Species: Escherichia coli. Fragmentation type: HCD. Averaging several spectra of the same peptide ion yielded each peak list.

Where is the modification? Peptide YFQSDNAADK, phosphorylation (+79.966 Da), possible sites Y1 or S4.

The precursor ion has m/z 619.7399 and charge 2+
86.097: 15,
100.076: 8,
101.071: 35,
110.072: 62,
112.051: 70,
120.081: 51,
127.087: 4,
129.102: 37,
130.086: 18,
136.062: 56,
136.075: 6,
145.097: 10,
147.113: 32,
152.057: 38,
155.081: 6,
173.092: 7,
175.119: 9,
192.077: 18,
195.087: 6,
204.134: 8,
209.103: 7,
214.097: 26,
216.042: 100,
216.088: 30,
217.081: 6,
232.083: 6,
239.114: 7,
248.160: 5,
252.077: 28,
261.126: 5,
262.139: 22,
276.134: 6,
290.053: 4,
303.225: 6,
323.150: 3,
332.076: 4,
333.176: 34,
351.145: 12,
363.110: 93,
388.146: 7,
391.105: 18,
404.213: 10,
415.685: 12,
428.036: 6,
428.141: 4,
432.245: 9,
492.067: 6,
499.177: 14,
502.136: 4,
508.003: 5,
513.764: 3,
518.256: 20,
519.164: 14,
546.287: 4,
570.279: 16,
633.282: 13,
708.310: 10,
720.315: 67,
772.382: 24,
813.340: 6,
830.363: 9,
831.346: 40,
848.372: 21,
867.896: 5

Modified at Y1: Y[+79.9663]FQSDNAADK. Checked against b2+ at 391.105, y7+ at 720.315 and y8+ at 848.372: Y1 fits, no fit for S4.

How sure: 99%
Assigned peaks: 147.113 (y1+) | 262.139 (y2+) | 333.176 (y3+) | 404.213 (y4+) | 518.256 (y5+) | 633.282 (y6+) | 720.315 (y7+) | 848.372 (y8+) | 391.105 (b2+) | 519.164 (b3+) | 129.102 (y1-H2O+) | 130.086 (y1-NH3+) | 830.363 (y8-H2O+) | 831.346 (y8-NH3+) | 415.685 (y8-H2O++) | 502.136 (b3-NH3+) | 216.042 (a1+) | 363.110 (a2+) | 276.134 (int. FQ) | 388.146 (int. SDNA) | 101.071 (immonium Q) | 120.081 (immonium F) | 136.075 (immonium Y)